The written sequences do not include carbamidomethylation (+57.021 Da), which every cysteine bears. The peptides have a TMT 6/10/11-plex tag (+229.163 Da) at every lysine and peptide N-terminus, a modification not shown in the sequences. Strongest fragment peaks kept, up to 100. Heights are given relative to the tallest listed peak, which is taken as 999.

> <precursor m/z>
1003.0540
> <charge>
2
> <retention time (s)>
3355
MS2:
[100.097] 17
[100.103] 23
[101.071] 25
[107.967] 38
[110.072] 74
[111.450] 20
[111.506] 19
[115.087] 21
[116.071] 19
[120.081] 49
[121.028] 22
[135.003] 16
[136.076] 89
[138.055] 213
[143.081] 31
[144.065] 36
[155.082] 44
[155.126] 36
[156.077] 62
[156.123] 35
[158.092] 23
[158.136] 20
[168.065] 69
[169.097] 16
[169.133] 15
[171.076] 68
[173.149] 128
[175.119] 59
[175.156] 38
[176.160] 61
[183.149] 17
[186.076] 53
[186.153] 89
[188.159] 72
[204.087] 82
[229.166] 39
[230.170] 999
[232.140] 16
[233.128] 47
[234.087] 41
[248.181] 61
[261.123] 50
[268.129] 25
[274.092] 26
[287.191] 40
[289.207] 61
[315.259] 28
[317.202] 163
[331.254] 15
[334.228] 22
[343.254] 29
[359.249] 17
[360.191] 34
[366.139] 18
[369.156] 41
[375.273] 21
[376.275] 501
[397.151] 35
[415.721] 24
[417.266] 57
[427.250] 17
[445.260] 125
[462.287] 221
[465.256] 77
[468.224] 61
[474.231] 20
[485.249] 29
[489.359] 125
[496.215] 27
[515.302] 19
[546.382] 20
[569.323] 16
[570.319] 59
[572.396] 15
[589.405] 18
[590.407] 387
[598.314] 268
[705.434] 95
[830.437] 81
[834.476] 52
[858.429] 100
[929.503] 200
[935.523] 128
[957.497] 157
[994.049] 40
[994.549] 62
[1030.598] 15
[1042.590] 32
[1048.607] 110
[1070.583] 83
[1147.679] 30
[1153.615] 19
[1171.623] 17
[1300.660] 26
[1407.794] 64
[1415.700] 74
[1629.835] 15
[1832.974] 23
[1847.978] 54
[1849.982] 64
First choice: SQH(+15.99)PYVLTEDTLK [strong, 90%]
PTMs: oxidation on H3 | Calculated monoisotopic mass: 2004.0934 Da | Backbone bonds with an ion: 11 of 12 | Residues whose order the peaks leave open: P4-Y5
Annotated peaks: 101.071 [Imm-Q], 110.072 [Imm-H], 136.076 [Imm-Y], 230.170 [tag ion], 233.128 [int. PY-CO], 261.123 [int. PY], 289.207 [a1], 317.202 [b1], 359.249 [y1-NH3], 360.191 [int. PYV], 376.275 [y1], 417.266 [a2], 427.250 [b2-H2O], 445.260 [b2], 489.359 [y2], 570.319 [a3], 572.396 [y3-H2O], 590.407 [y3], 598.314 [b3], 705.434 [y4], 830.437 [a5], 834.476 [y5], 858.429 [b5], 929.503 [a6], 935.523 [y6], 957.497 [b6], 994.049 [parent-H2O 2+], 994.549 [parent-H2O 2+ M+1], 1030.598 [y7-H2O], 1042.590 [a7], 1048.607 [y7], 1070.583 [b7], 1147.679 [y8], 1153.615 [b8-H2O], 1171.623 [b8], 1407.794 [y10], 1415.700 [b10], 1629.835 [b12]

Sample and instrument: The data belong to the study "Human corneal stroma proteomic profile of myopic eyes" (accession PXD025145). The analysed material came from Homo sapiens. The sample: run type: fraction series; material: corneal stroma tissue (surgical lenticule); clinical group: myopia; tmt channels: low myopia (3 pools) and high myopia (3 pools); fraction: fraction 5. The protease used was trypsin. Peptides were fragmented with HCD and the spectra were recorded on Q Exactive.